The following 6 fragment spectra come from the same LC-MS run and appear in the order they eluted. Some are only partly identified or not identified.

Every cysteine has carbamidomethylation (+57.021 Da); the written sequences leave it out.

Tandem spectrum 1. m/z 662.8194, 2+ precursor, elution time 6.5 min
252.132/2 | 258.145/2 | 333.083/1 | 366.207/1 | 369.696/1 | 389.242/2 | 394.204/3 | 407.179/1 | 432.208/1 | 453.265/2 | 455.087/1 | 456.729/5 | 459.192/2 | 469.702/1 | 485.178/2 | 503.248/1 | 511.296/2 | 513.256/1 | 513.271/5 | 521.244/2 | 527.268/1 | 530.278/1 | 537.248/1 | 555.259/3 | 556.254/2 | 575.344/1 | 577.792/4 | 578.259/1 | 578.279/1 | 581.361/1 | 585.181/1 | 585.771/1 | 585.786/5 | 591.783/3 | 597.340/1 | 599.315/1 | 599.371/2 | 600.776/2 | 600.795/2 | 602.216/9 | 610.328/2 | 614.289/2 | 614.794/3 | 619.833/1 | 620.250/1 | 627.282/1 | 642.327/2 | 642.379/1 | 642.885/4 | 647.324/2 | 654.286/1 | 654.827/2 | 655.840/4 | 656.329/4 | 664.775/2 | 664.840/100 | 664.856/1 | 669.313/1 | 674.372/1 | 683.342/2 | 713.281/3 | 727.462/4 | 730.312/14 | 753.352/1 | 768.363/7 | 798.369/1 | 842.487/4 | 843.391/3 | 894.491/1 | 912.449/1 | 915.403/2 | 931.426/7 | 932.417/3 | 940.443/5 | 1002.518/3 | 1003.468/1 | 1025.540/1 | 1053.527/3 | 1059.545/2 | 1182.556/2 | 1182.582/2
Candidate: PGPAAYNVDQHR [75%]; something unlisted [25%]
Precursor neutral mass: 1323.624 Da
Assignments: b3 at 252.132, a5 at 366.207, b5 at 394.204, y4-H2O at 537.248, y4 at 555.259, y10^2 at 585.786, y11^2 at 614.289, b7-NH3 at 654.286, b8-NH3 at 753.352, y6 at 768.363, y7 at 931.426

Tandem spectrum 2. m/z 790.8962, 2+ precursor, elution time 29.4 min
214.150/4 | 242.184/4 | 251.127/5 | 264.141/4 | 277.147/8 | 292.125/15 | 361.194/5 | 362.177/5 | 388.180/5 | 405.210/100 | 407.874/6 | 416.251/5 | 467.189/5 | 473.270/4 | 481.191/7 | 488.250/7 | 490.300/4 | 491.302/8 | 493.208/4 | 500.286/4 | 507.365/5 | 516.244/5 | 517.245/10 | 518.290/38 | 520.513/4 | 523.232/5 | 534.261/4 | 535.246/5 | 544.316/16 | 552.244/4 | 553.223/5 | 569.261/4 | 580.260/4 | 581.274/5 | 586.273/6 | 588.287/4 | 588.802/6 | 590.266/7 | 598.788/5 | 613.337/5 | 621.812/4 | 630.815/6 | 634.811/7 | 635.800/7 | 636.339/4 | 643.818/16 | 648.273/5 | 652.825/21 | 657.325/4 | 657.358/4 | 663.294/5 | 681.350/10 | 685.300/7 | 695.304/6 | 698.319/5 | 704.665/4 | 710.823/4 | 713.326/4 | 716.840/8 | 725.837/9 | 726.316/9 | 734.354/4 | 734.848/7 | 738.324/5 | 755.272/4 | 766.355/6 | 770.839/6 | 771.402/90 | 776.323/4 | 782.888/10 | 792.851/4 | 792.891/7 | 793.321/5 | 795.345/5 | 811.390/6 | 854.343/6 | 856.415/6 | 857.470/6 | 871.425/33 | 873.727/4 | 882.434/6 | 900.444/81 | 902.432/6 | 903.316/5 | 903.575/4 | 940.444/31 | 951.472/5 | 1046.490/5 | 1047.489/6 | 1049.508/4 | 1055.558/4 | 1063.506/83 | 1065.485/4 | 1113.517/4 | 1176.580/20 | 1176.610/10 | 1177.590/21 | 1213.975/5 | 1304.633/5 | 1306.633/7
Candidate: IYQIYEGTS(-h2o)QIQR [80%]; IYQIYEGT(-h2o)SQIQR [10%]
These differ only in where the modification sits.
Precursor neutral mass: 1579.778 Da
Assignments, taking the likeliest candidate: b2 at 277.147, int(YQ) at 292.125, b3-NH3 at 388.180, b3 at 405.210, y3 at 416.251, a4 at 490.300, b4-H2O at 500.286, b4 at 518.290, y4 at 544.316, y10^2 at 588.802, y5 at 613.337, y11-H2O^2 at 643.818, y11^2 at 652.825, b5 at 681.350, y12-NH3^2 at 725.837, y12^2 at 734.354, y7 at 771.402, y8-H2O at 882.434, y8 at 900.444, y9-NH3 at 1046.490, y9-NH3+i at 1047.489, y9 at 1063.506, y10 at 1176.580, y10+i at 1177.590, y11 at 1304.633

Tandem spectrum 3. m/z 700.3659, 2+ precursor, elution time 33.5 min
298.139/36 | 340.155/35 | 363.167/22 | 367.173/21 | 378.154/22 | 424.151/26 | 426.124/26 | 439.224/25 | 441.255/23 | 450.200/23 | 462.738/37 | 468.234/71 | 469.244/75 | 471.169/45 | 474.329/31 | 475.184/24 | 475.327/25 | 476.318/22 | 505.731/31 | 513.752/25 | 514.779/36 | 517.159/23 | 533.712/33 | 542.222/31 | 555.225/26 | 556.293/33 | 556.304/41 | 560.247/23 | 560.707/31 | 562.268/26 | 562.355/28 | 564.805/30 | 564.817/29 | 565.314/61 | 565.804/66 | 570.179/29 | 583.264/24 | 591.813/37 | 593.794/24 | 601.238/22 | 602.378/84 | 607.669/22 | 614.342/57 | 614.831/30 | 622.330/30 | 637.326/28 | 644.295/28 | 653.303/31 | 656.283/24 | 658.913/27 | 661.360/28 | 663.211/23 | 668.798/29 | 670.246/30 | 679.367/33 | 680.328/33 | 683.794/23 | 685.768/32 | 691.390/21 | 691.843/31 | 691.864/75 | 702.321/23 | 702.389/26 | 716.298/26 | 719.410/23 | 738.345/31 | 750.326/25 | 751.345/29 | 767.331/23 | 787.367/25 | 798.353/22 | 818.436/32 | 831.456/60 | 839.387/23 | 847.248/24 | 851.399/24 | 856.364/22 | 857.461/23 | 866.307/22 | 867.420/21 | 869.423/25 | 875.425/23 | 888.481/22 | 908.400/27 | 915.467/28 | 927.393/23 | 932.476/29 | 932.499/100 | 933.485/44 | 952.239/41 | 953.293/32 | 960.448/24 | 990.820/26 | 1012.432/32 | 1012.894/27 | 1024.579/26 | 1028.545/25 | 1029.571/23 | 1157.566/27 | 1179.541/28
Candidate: GDVT(-h2o)ITNDGATILK [25%]; GD(-h2o)VTITNDGATILK [5%]; something unlisted [70%]
These differ only in where the modification sits.
Precursor neutral mass: 1398.717 Da
Assignments, taking the likeliest candidate: b5 at 468.234, y4 at 474.329, y10-NH3^2 at 514.779, y11-NH3^2 at 556.304, y11^2 at 564.817, y6 at 602.378, y12^2 at 614.342, precursor-NH3^2 at 691.864, b8 at 798.353, y8 at 831.456, b10-H2O at 908.400, y9-NH3 at 915.467, y9 at 932.499, y10-NH3 at 1028.545

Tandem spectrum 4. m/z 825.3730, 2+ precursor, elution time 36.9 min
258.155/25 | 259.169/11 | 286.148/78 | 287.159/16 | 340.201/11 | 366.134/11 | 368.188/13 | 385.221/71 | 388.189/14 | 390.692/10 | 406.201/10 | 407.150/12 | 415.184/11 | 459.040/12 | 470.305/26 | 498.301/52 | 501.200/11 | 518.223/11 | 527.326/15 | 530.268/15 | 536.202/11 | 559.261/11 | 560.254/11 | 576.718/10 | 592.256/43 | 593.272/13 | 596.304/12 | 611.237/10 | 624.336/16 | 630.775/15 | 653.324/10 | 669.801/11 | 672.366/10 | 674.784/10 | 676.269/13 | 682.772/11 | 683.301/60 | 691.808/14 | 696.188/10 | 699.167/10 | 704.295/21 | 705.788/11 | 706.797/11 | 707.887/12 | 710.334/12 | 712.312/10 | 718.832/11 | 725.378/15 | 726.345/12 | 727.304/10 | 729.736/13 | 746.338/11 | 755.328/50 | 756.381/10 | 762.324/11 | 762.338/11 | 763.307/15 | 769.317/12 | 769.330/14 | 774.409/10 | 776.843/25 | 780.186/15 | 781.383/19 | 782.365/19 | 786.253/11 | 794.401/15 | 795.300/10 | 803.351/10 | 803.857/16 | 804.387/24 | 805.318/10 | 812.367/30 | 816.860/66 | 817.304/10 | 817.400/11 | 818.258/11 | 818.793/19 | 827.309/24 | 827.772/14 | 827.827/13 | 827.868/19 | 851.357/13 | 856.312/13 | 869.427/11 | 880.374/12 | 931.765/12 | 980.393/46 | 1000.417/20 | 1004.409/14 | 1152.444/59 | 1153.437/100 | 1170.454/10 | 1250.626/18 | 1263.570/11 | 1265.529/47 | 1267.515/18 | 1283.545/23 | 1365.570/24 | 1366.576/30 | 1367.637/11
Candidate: none found
Precursor neutral mass: 1648.731 Da

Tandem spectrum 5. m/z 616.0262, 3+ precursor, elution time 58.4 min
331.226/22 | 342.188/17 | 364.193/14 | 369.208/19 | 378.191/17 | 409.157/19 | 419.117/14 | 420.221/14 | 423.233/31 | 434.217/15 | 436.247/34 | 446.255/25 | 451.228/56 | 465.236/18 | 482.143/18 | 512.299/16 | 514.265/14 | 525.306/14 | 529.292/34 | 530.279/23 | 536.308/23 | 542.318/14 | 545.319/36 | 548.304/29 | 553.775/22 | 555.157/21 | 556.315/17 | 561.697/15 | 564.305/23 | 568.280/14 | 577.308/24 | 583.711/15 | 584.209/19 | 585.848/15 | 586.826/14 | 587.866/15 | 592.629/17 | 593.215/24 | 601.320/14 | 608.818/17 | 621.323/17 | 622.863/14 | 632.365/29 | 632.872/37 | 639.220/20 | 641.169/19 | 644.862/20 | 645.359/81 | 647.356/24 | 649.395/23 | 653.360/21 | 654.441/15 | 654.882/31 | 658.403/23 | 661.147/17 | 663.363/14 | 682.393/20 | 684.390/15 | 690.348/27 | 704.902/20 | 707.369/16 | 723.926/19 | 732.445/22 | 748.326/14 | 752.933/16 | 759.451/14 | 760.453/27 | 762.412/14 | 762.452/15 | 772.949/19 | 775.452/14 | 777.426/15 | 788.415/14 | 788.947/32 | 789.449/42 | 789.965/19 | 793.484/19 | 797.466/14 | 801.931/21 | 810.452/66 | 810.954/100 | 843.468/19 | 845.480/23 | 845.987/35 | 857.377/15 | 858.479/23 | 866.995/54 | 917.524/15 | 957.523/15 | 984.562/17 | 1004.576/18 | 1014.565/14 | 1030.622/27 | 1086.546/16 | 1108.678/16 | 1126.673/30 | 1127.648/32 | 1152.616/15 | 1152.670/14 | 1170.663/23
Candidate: LLDVVHPAAK(carb)TLVDIAK [85%]; something unlisted [15%]
Precursor mass error: -8.4 ppm; Matched intensity: 26%; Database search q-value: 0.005; Precursor neutral mass: 1845.057 Da
Assignments: y3 at 331.226, y4 at 446.255, y5 at 545.319, y12-H2O^2 at 644.862, y12-NH3^2 at 645.359, y6 at 658.403, y14^2 at 752.933, y7 at 759.451, y15-NH3^2 at 801.931, y15^2 at 810.452, y15^2+i at 810.954, b8 at 845.480, y16-NH3^2 at 858.479, y16^2 at 866.995, y9-NH3 at 984.562, y11-NH3 at 1152.670, b11-H2O at 1170.663

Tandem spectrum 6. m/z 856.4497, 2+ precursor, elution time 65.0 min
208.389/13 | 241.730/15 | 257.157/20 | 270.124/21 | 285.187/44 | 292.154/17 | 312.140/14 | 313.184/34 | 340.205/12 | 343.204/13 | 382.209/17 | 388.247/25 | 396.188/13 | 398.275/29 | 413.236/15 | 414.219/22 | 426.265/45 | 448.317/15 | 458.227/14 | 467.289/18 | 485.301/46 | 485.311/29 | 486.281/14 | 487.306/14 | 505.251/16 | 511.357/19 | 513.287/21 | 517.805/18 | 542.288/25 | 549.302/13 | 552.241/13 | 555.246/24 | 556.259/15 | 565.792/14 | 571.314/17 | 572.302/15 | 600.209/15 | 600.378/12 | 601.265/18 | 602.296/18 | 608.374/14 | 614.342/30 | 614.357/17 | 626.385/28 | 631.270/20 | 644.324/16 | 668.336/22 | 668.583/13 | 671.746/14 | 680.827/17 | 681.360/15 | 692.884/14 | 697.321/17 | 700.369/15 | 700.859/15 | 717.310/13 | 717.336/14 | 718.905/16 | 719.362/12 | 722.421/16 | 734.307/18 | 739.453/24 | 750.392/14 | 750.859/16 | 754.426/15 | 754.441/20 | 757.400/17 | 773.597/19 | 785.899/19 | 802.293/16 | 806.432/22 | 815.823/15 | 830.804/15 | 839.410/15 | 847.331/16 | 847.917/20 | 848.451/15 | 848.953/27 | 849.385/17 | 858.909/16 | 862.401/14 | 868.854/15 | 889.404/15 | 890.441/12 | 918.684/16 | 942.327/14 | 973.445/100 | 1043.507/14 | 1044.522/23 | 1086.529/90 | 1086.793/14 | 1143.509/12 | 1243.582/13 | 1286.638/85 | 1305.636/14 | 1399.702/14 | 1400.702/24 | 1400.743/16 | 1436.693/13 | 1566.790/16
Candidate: AAGIISLLDEDEPQLK [65%]; something unlisted [35%]
Precursor neutral mass: 1710.885 Da
Assignments: b4 at 313.184, a5 at 398.275, b5 at 426.265, y4 at 485.311, b7-H2O at 608.374, y5 at 614.357, b7 at 626.385, y12^2 at 700.369, y8 at 973.445, y9 at 1086.529, y11 at 1286.638

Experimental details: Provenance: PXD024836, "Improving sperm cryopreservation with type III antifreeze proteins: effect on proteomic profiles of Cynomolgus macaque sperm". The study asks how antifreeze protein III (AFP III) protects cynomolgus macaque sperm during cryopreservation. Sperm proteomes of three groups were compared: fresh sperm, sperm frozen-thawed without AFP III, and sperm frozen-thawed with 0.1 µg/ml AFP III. Conditions of this sample: organism: Macaca fascicularis; material: sperm. The protease used was trypsin. Note that the instrument was timsTOF Pro.